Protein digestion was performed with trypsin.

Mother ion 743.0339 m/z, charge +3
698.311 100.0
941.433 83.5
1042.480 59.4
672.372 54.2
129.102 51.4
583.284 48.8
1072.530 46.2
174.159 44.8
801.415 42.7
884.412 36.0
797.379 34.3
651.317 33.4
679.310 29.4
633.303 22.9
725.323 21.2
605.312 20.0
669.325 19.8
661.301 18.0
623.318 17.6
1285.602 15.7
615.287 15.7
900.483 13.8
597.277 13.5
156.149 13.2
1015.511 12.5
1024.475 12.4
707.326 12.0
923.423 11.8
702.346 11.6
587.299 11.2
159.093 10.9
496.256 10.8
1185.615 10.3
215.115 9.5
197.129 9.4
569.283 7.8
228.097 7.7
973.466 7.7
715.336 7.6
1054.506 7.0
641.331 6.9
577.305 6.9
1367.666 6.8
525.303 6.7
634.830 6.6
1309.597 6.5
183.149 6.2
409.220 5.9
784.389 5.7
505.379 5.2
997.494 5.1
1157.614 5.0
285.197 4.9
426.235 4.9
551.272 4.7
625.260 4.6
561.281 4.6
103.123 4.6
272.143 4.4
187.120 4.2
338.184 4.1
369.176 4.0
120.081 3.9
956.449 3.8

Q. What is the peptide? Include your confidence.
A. VPITNFEVDGLTGSVDSSAYR
Estimated confidence: 0.99
Also possible: nothing close

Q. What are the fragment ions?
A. 698.311 -> y6, 941.433 -> y9, 1042.480 -> y10, 672.372 -> b6, 583.284 -> y5, 1072.530 -> b10, 801.415 -> b7, 884.412 -> y8, 797.379 -> y7, 900.483 -> b8, 1015.511 -> b9, 1024.475 -> y10-H2O, 923.423 -> y9-H2O, 702.346 -> internal PITNFE, 496.256 -> y4, 1185.615 -> b11, 197.129 -> b2, 569.283 -> y11-H2O++, 525.303 -> b5, 1309.597 -> y13-H2O, 409.220 -> y3, 784.389 -> b7-NH3, 997.494 -> b9-H2O, 1157.614 -> a11, 426.235 -> internal PITN, 338.184 -> y2, 120.081 -> imm(F)

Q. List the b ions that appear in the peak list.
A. b2, b5, b6, b7, b8, b9, b10 and b11.

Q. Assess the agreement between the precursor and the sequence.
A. m/z (calc) = 743.0341; error = -0.3 ppm.

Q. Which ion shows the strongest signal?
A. The peak at m/z 698.311 is the ion y6, which here means the last 6 residues (DSSAYR), charge 1+.

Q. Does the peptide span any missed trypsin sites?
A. Missed cleavages: none.